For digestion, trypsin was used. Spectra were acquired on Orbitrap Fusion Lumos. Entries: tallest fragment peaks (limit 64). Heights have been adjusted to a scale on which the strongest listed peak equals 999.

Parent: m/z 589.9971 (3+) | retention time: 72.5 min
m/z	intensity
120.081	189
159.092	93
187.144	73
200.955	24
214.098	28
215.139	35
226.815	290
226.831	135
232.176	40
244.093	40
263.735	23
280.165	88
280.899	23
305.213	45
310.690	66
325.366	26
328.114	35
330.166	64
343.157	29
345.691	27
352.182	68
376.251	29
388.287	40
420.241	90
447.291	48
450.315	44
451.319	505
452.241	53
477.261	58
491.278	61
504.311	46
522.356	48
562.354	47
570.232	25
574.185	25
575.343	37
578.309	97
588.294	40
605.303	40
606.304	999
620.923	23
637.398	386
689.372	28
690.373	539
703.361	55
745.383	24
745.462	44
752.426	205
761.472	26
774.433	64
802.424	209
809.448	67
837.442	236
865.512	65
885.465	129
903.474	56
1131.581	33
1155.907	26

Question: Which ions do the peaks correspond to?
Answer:
ion	m/z
y1 +K[TMTpro]	451.32
y2 +W	637.40
y3 +D	752.43
y4 +L	865.51
b1 +[TMTpro]-D	420.24
b2 +G	477.26
b3 +E	606.30
b4 +P	703.36
b5 +V	802.42
b6 +T	903.47
b8 +LD	1131.58
y2-NH3++	310.69
b3-H2O	588.29
b6-H2O	885.47
a3	578.31
a5	774.43
int. TL-CO	187.14
int. TL	215.14
int. TLD	330.17
immonium W	159.09
cleaved tag	305.21

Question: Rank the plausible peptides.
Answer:
- [TMTpro]-DGEPVTLDWK[TMTpro] [firm, 99%]

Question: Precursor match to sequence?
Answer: The calculated m/z comes out at 589.9973, for an error of -0.3 ppm.

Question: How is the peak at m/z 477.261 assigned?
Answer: The peak at m/z 477.261 is assigned to b2, which represents the first 2 residues (DG), charge 1+.

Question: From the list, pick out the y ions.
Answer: y1, y2, y3 and y4.